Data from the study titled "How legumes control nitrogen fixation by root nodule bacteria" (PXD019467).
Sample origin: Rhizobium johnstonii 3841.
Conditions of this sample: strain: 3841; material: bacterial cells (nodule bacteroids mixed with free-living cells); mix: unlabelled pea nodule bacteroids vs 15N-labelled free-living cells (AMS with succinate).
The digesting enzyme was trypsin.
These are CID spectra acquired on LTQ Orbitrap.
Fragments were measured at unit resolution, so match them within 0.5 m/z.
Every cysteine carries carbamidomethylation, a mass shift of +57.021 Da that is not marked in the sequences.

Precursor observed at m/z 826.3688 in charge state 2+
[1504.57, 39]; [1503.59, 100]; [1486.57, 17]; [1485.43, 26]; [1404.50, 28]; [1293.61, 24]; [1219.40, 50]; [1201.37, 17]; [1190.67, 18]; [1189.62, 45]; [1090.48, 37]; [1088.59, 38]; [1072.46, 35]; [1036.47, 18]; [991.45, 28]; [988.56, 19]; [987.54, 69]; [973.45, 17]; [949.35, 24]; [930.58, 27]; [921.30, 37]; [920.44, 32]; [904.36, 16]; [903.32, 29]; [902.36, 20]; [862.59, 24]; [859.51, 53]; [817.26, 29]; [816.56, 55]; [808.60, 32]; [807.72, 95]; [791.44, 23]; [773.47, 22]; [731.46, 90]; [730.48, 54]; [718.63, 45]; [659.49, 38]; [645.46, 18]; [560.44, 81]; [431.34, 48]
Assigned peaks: 731.46 [y6], 921.30 [b8], 903.32 [b8-18], 817.26 [parent-18^2], 1293.61 [y11], 862.59 [y7], 949.35 [y8], 773.47 [b7-17], 1036.47 [y9]
Matches:
- NMIEQSSMPIFM(ox)AH	90%
Modified residues: oxidation on M12; Elemental formula: C70H110N18O22S3; Calculated monoisotopic mass: 1650.7204 Da; Intensity explained: 20%; Bonds covered: 5 of 13; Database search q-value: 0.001; Observed mass: 1650.723 Da; Residues whose order the peaks leave open: N1-I3, E4-Q5, P9-H14